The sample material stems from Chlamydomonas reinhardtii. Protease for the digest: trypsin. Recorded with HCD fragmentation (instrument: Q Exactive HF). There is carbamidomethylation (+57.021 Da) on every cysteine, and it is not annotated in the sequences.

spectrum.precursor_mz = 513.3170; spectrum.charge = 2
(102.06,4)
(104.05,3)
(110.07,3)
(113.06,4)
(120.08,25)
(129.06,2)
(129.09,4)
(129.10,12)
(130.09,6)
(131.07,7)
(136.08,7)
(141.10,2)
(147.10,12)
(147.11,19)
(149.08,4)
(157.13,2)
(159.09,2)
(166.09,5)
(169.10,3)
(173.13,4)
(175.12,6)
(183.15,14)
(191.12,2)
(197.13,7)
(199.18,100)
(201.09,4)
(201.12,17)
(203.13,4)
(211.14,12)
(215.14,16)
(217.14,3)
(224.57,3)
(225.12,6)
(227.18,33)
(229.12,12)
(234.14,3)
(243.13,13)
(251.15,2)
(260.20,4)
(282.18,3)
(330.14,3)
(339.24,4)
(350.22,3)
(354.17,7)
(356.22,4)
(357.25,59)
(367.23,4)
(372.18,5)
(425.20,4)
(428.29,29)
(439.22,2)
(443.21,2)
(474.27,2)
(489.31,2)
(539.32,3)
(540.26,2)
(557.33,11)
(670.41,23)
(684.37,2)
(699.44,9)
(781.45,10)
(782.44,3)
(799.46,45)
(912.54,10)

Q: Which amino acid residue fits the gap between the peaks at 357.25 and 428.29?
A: Difference 71.04, in line with alanine (A) (residue mass 71.04).

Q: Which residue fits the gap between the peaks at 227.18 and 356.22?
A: The gap amounts to 129.04; the matching residue is glutamate (E) at residue mass 129.04.

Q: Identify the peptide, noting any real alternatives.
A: LLELEAPIK [99%]

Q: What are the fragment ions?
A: 147.11 y1; 260.20 y2; 357.25 y3; 428.29 y4; 557.33 y5; 670.41 y6; 799.46 y7; 912.54 y8; 227.18 b2; 356.22 b3; 129.10 y1-H2O; 130.09 y1-NH3; 339.24 y3-H2O; 539.32 y5-H2O; 781.45 y7-H2O; 199.18 a2; 141.10 int AP-CO; 169.10 int AP; 183.15 int PI-CO; 201.09 int EA; 211.14 int PI; 215.14 int LE-CO; 225.12 int LE-H2O; 243.13 int LE; 282.18 int API; 354.17 int ELE-H2O; 372.18 int ELE; 443.21 int ELEA; 102.06 immonium E

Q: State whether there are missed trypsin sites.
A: It has none.

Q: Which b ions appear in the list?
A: b2 and b3.

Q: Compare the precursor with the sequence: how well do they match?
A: Error +2.5 ppm vs. calculated m/z 513.3157.

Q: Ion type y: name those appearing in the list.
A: y1, y2, y3, y4, y5, y6, y7 and y8.